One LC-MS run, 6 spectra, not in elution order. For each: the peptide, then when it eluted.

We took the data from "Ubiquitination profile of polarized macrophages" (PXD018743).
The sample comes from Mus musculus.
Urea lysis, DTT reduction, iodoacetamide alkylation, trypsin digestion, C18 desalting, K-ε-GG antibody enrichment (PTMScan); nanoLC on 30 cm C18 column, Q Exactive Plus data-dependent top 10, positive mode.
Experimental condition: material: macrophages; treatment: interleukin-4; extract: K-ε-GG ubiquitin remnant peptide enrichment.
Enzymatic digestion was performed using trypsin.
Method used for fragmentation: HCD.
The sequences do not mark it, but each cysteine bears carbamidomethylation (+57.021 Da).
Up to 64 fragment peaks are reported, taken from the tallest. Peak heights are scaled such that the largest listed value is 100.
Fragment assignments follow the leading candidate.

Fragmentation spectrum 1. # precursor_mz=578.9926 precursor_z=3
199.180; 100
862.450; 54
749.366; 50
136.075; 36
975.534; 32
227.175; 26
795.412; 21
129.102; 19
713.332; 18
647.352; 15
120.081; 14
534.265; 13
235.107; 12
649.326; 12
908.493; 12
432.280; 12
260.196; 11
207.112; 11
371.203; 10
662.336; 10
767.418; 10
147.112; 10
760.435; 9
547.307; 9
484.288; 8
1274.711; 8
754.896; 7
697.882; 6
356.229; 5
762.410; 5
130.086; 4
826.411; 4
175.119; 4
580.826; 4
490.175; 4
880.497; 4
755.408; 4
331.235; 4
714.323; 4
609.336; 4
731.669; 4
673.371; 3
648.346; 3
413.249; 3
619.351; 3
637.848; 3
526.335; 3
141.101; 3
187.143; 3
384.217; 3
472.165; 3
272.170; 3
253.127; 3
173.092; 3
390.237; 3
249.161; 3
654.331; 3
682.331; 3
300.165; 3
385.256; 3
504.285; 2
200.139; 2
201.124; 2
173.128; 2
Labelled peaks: y1 (147.112); y2 (260.196); y3 (331.235); y4 (432.280); y5 (547.307); y6 (662.336); y7 (749.366); y8 (862.450); y9 (975.534); y10^2 (609.336); y11^2 (637.848); y12^2 (673.371); y13^2 (754.896); b2 (227.175); b3 (390.237); b6 (760.435); y1-H2O (129.102); y1-NH3 (130.086); a2 (199.180); internal TA (173.092); internal LS-CO (173.128); internal LS (201.124); internal YA-CO (207.112); internal YA (235.107); internal GK(+114.04)-CO (272.170); internal GK(+114.04) (300.165); internal K(+114.04)I (356.229); internal AGK(+114.04) (371.203); internal GK(+114.04)I (413.249); internal AGK(+114.04)I (484.288); internal GK(+114.04)IL (526.335); internal YAGK(+114.04) (534.265); imm. Y (136.075)
Best hit: LIYAGK(+114.04)ILSDDTALK
ID confidence: 0.99
Close rivals: none
Recorded at 59.8 min

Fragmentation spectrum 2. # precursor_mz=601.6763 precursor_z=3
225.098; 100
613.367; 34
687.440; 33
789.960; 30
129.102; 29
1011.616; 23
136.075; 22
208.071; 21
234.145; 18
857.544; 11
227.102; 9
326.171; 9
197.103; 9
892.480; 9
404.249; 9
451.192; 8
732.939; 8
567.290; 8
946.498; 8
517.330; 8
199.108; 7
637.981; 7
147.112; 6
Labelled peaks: y1 (147.112); y2 (234.145); y4 (404.249); y5 (517.330); y7 (687.440); y9 (857.544); y11 (1011.616); y15^2 (789.960); b2 (225.098); b4 (451.192); y1-H2O (129.102); a2 (197.103); internal PE-CO (199.108); internal PE (227.102); internal PEV (326.171)
Best hit: SHPEVK(+114.04)GPGIGLLGISK
ID confidence: 0.99
Close rivals: none
Recorded at 52.2 min

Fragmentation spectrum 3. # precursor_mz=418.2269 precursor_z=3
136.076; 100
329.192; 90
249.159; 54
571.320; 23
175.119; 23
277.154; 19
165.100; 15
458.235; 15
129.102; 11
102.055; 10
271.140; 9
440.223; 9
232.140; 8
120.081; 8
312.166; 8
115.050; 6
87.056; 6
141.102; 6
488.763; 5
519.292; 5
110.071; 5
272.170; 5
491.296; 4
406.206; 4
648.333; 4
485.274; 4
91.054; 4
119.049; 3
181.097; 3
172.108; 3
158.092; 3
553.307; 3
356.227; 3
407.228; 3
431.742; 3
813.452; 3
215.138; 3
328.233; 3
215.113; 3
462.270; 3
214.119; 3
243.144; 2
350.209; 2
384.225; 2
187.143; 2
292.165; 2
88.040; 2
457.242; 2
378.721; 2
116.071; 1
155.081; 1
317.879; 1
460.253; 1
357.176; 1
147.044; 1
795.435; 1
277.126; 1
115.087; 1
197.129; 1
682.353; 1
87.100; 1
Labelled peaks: y1 (175.119); y2 (232.140); y3 (329.192); y3^2 (165.100); y4 (458.235); y5 (571.320); y6 (813.452); y6^2 (407.228); y7^2 (488.763); b2 (277.154); b4 (682.353); b5 (795.435); y1-NH3 (158.092); y2-NH3 (215.113); y3-NH3 (312.166); y4-H2O (440.223); y5-H2O (553.307); a2 (249.159); internal PG (155.081); internal K(+114.04)L-CO (328.233); internal K(+114.04)L (356.227); internal YK(+114.04) (406.206); internal K(+114.04)LE (485.274); internal LYK(+114.04) (519.292); internal YK(+114.04)LE (648.333); imm. E (102.055); imm. Y (136.076)
Best hit: YLYK(+114.04)LEPGR
ID confidence: 0.99
Close rivals: none
Recorded at 43.1 min

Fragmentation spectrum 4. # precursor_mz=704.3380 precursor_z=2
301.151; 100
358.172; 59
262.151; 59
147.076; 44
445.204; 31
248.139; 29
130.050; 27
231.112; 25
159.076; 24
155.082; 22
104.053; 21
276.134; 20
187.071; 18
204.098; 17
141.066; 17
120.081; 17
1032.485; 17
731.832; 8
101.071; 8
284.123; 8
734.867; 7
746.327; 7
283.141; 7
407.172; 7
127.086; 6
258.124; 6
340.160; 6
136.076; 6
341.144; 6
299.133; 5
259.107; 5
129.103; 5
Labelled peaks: y1 (147.076); y2 (204.098); y3 (301.151); y4 (358.172); y5 (445.204); b2 (276.134); b3 (407.172); y1-NH3 (130.050); y2-NH3 (187.071); y3-H2O (283.141); y3-NH3 (284.123); y4-H2O (340.160); y4-NH3 (341.144); b2-H2O (258.124); b2-NH3 (259.107); b5-NH3 (746.327); b8-H2O (1032.485); a1 (101.071); a2 (248.139); internal GP-CO (127.086); internal GP (155.082); internal SGPG (299.133); imm. M (104.053); imm. F (120.081)
Best hit: QFMNK(+114.04)SLSGPGQ
ID confidence: 0.99
Close rivals: none
Recorded at 43.3 min

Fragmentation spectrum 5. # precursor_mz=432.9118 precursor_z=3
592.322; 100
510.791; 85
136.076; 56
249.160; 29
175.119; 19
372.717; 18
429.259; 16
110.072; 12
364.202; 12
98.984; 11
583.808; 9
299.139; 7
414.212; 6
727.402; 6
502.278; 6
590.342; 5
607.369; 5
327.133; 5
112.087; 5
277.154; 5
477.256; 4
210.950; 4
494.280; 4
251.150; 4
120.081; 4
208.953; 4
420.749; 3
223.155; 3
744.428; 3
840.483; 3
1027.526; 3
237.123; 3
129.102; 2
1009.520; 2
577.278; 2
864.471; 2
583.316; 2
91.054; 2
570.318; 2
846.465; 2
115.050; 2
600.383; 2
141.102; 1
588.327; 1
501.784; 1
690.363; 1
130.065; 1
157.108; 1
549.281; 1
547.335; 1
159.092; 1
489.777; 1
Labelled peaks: y1 (175.119); y3 (494.280); y4 (607.369); y5 (744.428); y5^2 (372.717); y6^2 (429.259); y7^2 (510.791); y8^2 (592.322); b2 (277.154); b5 (690.363); y1-H2O (157.108); y3-NH3 (477.256); y4-NH3 (590.342); y5-NH3 (727.402); y5-NH3^2 (364.202); y6-NH3 (840.483); y6-NH3^2 (420.749); y7-NH3^2 (502.278); y8-NH3^2 (583.808); a2 (249.160); internal LH-CO (223.155); internal LH (251.150); internal YY-CO (299.139); internal YY (327.133); internal YLH (414.212); internal HIYR (570.318); internal YYLH (577.278); imm. H (110.072); imm. R-NH3 (112.087); imm. Y (136.076)
Best hit: IYYLHIYRR
ID confidence: 0.99
Close rivals: none
Recorded at 45.7 min

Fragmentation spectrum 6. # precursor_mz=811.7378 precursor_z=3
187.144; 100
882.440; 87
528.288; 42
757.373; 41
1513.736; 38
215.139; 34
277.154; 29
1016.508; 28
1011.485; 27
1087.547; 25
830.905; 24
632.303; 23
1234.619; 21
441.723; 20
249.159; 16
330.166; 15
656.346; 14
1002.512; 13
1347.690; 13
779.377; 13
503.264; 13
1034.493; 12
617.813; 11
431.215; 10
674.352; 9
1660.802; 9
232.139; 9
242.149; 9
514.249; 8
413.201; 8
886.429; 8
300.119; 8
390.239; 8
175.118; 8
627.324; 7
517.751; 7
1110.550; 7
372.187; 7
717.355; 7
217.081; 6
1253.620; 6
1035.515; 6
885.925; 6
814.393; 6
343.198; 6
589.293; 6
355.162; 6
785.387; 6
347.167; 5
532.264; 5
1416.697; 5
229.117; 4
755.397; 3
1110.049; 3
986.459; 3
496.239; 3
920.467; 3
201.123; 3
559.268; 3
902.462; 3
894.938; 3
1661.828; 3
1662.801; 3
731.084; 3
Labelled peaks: y1 (175.118); y5 (528.288); y6 (656.346); y7 (785.387); y8 (882.440); y8^2 (441.723); y9 (1011.485); y10 (1253.620); y10^2 (627.324); y11 (1416.697); y12 (1513.736); y12^2 (757.373); y13 (1660.802); y13^2 (830.905); y14^2 (894.938); y18^2 (1110.049); b2 (215.139); b3 (330.166); b4 (431.215); b5 (532.264); b8 (920.467); y14-H2O^2 (885.925); y14-NH3^2 (886.429); b4-H2O (413.201); b5-H2O (514.249); b7-H2O (755.397); b8-H2O (902.462); a2 (187.144); internal LD-CO (201.123); internal DT (217.081); internal LD (229.117); internal LQ (242.149); internal TLQ (343.198); internal PEQ (355.162); internal K(+114.04)E (372.187); internal PYK(+114.04) (503.264); internal PYK(+114.04)E (632.303); y18^2 13C (1110.550)
Best hit: TLDTTLQFPYK(+114.04)EPEQPAGQR
ID confidence: 0.99
Close rivals: none
Recorded at 56.7 min